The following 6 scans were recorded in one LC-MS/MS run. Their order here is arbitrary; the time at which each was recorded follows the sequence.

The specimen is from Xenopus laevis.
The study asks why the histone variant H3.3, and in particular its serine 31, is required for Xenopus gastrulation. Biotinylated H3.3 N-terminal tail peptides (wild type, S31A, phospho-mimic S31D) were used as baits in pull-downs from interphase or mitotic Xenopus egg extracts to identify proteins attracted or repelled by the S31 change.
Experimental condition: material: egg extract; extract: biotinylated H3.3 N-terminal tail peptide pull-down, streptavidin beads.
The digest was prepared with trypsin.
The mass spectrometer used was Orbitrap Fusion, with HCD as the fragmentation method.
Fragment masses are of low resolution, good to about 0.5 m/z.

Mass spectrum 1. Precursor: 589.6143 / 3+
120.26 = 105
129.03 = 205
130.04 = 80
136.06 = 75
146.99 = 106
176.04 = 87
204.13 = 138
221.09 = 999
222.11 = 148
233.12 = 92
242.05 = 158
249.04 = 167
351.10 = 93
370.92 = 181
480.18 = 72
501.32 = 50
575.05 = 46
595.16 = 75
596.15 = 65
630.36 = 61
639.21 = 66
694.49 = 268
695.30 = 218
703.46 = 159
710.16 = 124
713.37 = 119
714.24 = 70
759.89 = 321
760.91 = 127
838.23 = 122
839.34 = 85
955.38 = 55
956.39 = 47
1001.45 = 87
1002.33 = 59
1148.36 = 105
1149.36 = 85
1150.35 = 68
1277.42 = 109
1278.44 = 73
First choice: TFLQEFYKDDEFGK (prob. 99%)
Peak labels: 146.99 y1 | 204.13 y2 | 351.10 y3 | 176.04 y3 2+ | 480.18 y4 | 595.16 y5 | 710.16 y6 | 838.23 y7 | 1001.45 y8 | 501.32 y8 2+ | 1148.36 y9 | 575.05 y9 2+ | 1277.42 y10 | 639.21 y10 2+ | 703.46 y11 2+ | 759.89 y12 2+ | 249.04 b2 | 129.03 y1-H2O | 630.36 y10-H2O 2+ | 221.09 a2 | 136.06 imm(Y) | 839.34 y7 iso1 | 1002.33 y8 iso1 | 1149.36 y9 iso1 | 1278.44 y10 iso1
Eluted at 74.0 min

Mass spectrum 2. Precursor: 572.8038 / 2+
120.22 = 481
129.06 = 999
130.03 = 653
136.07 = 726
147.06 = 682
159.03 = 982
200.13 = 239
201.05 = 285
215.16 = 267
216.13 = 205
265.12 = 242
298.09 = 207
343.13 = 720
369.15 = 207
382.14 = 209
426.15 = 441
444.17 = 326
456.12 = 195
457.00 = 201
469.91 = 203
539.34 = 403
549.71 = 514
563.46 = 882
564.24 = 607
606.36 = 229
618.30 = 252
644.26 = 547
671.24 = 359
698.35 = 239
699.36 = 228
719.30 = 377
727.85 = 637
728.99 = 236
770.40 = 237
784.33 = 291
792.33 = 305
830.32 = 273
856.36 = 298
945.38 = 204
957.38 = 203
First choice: QADWSLTPVK (prob. 99%)
Peak labels: 147.06 y1 | 343.13 y3 | 444.17 y4 | 644.26 y6 | 830.32 y7 | 945.38 y8 | 200.13 b2 | 129.06 y1-H2O | 298.09 b3-NH3 | 784.33 b7-H2O | 563.46 precursor-H2O 2+ | 159.03 imm(W)
Eluted at 52.3 min

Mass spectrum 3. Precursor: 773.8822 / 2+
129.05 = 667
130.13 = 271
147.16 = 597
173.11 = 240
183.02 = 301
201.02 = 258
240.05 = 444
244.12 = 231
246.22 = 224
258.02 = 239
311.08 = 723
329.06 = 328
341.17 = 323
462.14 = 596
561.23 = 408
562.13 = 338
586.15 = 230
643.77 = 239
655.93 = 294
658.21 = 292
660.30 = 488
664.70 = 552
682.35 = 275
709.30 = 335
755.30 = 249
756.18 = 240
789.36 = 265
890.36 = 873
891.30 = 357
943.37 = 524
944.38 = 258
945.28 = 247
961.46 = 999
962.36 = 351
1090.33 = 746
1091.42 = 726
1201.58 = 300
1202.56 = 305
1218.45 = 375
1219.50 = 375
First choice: EAQQEATEVVSEVK (prob. 99%)
Peak labels: 147.16 y1 | 246.22 y2 | 462.14 y4 | 561.23 y5 | 660.30 y6 | 789.36 y7 | 890.36 y8 | 961.46 y9 | 1090.33 y10 | 1218.45 y11 | 709.30 y13 2+ | 201.02 b2 | 329.06 b3 | 586.15 b5 | 129.05 y1-H2O | 183.02 b2-H2O | 311.08 b3-H2O | 173.11 a2 | 891.30 y8 iso1 | 962.36 y9 iso1
Eluted at 40.6 min

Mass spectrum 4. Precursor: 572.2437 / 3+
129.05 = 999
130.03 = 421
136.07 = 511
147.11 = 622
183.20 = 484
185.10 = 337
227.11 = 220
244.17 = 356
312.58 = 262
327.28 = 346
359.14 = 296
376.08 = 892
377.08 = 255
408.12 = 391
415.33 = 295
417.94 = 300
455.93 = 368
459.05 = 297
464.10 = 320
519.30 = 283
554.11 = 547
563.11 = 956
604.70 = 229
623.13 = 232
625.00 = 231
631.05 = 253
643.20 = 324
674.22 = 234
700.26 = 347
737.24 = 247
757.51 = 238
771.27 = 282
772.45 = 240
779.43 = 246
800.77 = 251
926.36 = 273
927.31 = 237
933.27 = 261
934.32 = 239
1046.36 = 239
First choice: NAGYHDMPEYENFK (prob. 99%)
Peak labels: 147.11 y1 | 408.12 y3 | 700.26 y5 | 415.33 y6 2+ | 926.36 y7 | 464.10 y7 2+ | 737.24 y11 2+ | 800.77 y13 2+ | 129.05 y1-H2O | 519.30 y4-H2O | 771.27 b7-H2O | 136.07 imm(Y)
Eluted at 36.6 min

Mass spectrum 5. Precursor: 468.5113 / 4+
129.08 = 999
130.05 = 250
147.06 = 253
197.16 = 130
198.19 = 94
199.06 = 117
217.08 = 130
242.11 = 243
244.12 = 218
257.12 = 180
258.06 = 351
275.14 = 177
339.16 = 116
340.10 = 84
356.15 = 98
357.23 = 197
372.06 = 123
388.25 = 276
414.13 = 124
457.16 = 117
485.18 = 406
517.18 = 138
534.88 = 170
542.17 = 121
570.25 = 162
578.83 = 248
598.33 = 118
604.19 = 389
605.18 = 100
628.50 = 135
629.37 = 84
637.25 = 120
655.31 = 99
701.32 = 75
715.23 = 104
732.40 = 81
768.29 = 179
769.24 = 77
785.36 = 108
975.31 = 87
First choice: KLNELGLKDGAQSEIQK (prob. 99%)
Peak labels: 147.06 y1 | 275.14 y2 | 388.25 y3 | 517.18 y4 | 604.19 y5 | 732.40 y6 | 975.31 y9 | 242.11 b2 | 356.15 b3 | 485.18 b4 | 598.33 b5 | 655.31 b6 | 768.29 b7 | 534.88 b10 2+ | 129.08 y1-H2O | 257.12 y2-H2O | 258.06 y2-NH3 | 785.36 y7-H2O | 339.16 b3-NH3 | 457.16 a4 or y13-H2O 3+ | 570.25 b11 2+ or a5 | 637.25 y12 2+ or b6-H2O | 605.18 y5 iso1 | 769.24 b7 iso1
Eluted at 25.8 min

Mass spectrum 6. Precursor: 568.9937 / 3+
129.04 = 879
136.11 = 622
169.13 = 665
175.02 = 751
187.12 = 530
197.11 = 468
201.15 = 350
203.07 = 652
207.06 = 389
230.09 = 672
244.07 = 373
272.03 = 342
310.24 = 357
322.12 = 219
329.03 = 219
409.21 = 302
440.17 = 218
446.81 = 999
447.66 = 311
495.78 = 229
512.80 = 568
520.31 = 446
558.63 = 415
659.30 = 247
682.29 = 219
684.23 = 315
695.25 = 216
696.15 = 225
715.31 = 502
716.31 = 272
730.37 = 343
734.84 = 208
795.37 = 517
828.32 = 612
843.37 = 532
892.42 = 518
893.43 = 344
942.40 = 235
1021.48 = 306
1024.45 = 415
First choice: TQVELIEPPNPAIKR (prob. 99%)
Peak labels: 175.02 y1 | 795.37 y7 | 892.42 y8 | 446.81 y8 2+ | 1021.48 y9 | 230.09 b2 | 329.03 b3 | 684.23 b6 | 440.17 b4-H2O | 893.43 y8 iso1
Eluted at 52.1 min